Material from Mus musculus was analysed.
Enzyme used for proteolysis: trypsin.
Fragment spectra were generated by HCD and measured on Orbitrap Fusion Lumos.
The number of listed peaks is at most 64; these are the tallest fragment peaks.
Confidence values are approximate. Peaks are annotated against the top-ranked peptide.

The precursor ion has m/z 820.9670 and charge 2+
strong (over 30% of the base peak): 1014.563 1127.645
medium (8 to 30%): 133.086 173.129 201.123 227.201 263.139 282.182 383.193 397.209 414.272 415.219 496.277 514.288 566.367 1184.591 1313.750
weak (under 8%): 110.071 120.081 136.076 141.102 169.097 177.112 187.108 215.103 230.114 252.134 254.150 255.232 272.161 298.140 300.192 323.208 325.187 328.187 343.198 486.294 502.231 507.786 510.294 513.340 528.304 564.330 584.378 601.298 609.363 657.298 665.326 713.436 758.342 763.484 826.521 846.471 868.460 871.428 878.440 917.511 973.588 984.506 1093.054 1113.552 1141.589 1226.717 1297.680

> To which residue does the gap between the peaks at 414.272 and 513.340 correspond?
The residue mass of valine (V) is 99.068, which matches the gap of 99.068.

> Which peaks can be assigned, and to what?
414.27 y4+ | 513.34 y5+ +V | 584.38 y6+ +A | 846.47 y8+ +FD | 917.51 y9+ +A | 1014.56 y10+ +P | 507.79 y10++ | 1127.65 y11+ +L | 564.33 y11++ | 1226.72 y12+ +V | 1313.75 y13+ +S | 215.10 b2+ +VD | 328.19 b3+ +L | 415.22 b4+ +S | 514.29 b5+ +V | 397.21 b4-H2O+ | 496.28 b5-H2O+ | 609.36 b6-H2O+ | 187.11 a2+ | 300.19 a3+ | 486.29 a5+ | 141.10 internal PA-CO | 169.10 internal PA | 173.13 internal LS-CO | 201.12 internal LS | 254.15 internal VGP | 282.18 internal LPA | 325.19 internal AVGP | 502.23 internal PAFDA | 601.30 internal PAFDAV | 120.08 immonium F

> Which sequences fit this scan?
VDLSVLPAFDAVGPLK
Estimated probability: 99%

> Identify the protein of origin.
2'-5'-oligoadenylate synthase 3 (Oas3, Q8VI93), residues 592 to 607.

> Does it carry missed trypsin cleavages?
No, none.

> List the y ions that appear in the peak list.
y4, y5, y6, y8, y9, y10, y11, y12 and y13.

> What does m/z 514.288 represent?
That peak, m/z 514.288, is b5+: the first 5 residues (VDLSV), charge 1+.